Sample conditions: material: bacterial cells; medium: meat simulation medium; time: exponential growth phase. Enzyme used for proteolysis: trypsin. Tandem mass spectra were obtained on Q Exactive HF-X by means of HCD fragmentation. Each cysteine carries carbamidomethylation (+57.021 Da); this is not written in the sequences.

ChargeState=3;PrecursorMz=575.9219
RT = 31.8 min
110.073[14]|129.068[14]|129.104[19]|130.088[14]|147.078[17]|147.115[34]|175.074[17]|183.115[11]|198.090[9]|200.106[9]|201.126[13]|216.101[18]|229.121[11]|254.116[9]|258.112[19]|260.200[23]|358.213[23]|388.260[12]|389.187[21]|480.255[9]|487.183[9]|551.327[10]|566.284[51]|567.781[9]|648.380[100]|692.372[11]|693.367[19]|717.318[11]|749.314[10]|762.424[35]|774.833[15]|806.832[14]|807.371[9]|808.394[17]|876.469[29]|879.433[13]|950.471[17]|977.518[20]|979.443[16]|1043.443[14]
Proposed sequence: LDDTTHPFM[Oxidation]ESM[Oxidation]NR
P(correct): 60%
Other possibilities: other (prob. 40%)
Observed mass: 1724.744 Da
Peak labels: 110.073: Imm-H; 201.126: a2; 229.121: b2; 749.314: y12++; 806.832: y13++; 1043.443: y8